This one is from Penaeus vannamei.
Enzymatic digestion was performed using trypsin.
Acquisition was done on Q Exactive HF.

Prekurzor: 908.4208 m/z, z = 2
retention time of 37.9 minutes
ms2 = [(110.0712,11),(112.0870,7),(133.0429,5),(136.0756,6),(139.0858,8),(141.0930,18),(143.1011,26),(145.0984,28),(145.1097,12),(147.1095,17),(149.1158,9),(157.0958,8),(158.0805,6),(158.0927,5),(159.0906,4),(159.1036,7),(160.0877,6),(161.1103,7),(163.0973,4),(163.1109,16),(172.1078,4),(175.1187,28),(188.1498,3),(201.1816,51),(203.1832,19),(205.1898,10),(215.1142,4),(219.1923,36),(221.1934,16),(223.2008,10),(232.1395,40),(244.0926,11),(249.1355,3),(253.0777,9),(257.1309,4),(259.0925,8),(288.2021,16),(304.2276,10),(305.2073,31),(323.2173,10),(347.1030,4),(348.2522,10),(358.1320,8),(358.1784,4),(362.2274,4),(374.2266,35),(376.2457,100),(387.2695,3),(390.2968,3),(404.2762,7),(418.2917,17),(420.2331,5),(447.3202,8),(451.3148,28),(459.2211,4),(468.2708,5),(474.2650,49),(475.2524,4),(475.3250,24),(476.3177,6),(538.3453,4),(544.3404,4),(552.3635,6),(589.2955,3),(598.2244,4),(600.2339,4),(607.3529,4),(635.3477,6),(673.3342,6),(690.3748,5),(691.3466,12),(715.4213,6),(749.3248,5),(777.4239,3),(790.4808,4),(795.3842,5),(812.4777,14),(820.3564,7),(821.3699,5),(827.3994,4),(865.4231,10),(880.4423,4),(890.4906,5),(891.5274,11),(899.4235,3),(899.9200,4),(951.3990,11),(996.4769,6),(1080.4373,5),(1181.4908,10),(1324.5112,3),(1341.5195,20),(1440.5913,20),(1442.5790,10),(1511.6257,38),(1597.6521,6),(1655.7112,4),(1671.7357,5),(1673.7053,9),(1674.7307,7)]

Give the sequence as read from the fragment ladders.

Neutral mass 1814.827 Da (precursor m/z 908.4208, 2+).

The y ladder begins at 19.018 (water plus a proton) and is read from the C-terminus:
y1 175.1187: +156.1009 = R
y2 232.1395: +57.0208 = G
y4 474.2650: +242.1255 = possibly E + L/I (order not shown)
y5 589.2955: +115.0305 = D
y6 749.3248: +160.0293 = C(+57.02)
y7 820.3564: +71.0316 = A
y8 951.3990: +131.0426 = M
y9 1080.4373: +129.0383 = E
y10 1181.4908: +101.0535 = T
y11 1341.5195: +160.0287 = C(+57.02)
y12 1440.5913: +99.0718 = V
Spacing between the final y ion and MH+: 375.24 = A with the terminal +304.21

Start at 1.007 (a proton) and follow the b series from the N-terminus:
b1 376.2457: +375.2384 = A with the terminal +304.21
b3 635.3477: +259.1020 = possibly C(+57.02) + V, or M + Q (order not shown)
b ion 996.4769: +361.1292 = unidentified residues

Partial sequence: (itraq8)-AVC(cam)TEMAC(cam)D{242.1255}GR.

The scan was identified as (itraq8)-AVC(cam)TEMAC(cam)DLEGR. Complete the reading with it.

242.1255: LE, 242.127 by calculation
Whole peptide: calculated 1814.827 Da, measured 1814.827.

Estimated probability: 99%
Peak assignments:
- y1, 175.1187
- y2, 232.1395
- y4, 474.2650
- y5, 589.2955
- y6, 749.3248
- y7, 820.3564
- y8, 951.3990
- y9, 1080.4373
- y10, 1181.4908
- y11, 1341.5195
- y12, 1440.5913
- b1, 376.2457
- b3, 635.3477
- b6, 996.4769
- y1-NH3, 158.0927
- y2-NH3, 215.1142
- a1, 348.2522
- a2, 447.3202
- a3, 607.3529
- precursor-H2O^2, 899.4235
- internal AC(cam)D, 347.1030
- immonium R-NH3, 112.0870
- immonium C(cam), 133.0429
- precursor-H2O^2 M+1, 899.9200